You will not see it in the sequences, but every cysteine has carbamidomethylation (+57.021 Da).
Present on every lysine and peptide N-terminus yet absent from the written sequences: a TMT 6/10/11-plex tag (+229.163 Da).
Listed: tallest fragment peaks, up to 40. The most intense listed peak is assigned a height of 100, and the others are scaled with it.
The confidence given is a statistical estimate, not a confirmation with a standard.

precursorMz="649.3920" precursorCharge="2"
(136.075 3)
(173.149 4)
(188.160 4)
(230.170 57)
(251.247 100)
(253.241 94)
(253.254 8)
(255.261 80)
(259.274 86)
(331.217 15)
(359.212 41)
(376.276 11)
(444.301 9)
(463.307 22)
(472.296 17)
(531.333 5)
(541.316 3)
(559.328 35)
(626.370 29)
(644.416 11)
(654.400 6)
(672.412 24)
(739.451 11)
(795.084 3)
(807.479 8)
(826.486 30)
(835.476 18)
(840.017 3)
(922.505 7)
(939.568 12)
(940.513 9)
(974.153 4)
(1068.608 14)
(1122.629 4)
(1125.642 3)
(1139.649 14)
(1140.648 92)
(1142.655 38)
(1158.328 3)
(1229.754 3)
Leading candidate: EISLYSK
Probability correct: 98%
Also possible: -
Modifications: only the fixed ones
Bonds covered: 6 of 6
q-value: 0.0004
Stretches of unproven order: none
Peak assignments:
(136.075 3) <imm(Y)>
(173.149 4) <unassigned>
(188.160 4) <unassigned>
(230.170 57) <whole tag>
(251.247 100) <unassigned>
(253.241 94) <unassigned>
(253.254 8) <unassigned>
(255.261 80) <unassigned>
(259.274 86) <unassigned>
(331.217 15) <a1>
(359.212 41) <b1>
(376.276 11) <y1>
(444.301 9) <a2>
(463.307 22) <y2>
(472.296 17) <b2>
(531.333 5) <a3>
(541.316 3) <b3-H2O>
(559.328 35) <b3>
(626.370 29) <y3>
(644.416 11) <a4>
(654.400 6) <b4-H2O>
(672.412 24) <b4>
(739.451 11) <y4>
(795.084 3) <unassigned>
(807.479 8) <a5>
(826.486 30) <y5>
(835.476 18) <b5>
(840.017 3) <unassigned>
(922.505 7) <b6>
(939.568 12) <y6>
(940.513 9) <unassigned>
(974.153 4) <unassigned>
(1068.608 14) <unassigned>
(1122.629 4) <unassigned>
(1125.642 3) <unassigned>
(1139.649 14) <unassigned>
(1140.648 92) <unassigned>
(1142.655 38) <unassigned>
(1158.328 3) <unassigned>
(1229.754 3) <unassigned>

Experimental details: The material is from Mytilus galloprovincialis. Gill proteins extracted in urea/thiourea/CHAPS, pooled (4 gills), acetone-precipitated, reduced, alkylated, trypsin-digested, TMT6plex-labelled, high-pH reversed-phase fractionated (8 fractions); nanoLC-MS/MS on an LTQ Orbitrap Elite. Sample details: run type: fraction series; material: gills; mixed conditions: control, solvent control (acetone) and TDCPP 10 µg/L at 7 and 28 days; extract: high pH reversed-phase peptide fraction; fraction: fraction 5. The protein sample was treated with trypsin for digestion. MS instrument: LTQ Orbitrap Elite.